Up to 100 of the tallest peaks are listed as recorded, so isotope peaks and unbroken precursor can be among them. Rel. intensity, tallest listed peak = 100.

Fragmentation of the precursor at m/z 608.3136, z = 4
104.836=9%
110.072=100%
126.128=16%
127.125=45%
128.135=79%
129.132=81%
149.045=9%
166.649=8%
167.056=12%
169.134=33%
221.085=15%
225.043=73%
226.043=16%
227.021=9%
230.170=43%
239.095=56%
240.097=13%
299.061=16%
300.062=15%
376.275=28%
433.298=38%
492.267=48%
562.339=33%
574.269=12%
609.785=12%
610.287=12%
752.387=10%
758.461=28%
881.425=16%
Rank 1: [TMT6plex]-FDPYEHEAVFHAPVEGK[TMT6plex]
Confidence: high, 99%
Monoisotopic mass: 2429.2421 Da
Precursor mass error: -6.9 ppm
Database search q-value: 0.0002
Protein match: GrpE protein homolog (grpel1, Q32PS5)
Taxon: Danio rerio
Precursor neutral mass: 2429.225 Da
Residues the ladder does not order: F1-D2, P3-Y4, H6-E7, A8-A12, P13-V14
Fragment matches:
- imm. H, 110.07
- reporter, 126.13
- reporter, 127.13
- reporter, 128.14
- reporter, 129.13
- cleaved tag, 230.17
- y1, 376.28
- y2, 433.30
- b2, 492.27
- y3, 562.34
- b7²⁺, 574.27
- b4, 752.39
- y5, 758.46
- b5, 881.43

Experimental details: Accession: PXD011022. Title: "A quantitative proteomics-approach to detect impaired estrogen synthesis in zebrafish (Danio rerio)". Sample origin: Danio rerio. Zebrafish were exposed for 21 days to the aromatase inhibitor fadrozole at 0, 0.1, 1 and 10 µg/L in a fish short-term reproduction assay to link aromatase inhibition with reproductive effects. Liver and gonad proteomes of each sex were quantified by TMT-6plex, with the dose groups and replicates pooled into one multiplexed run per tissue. The protease here was trypsin. The instrument was Q Exactive.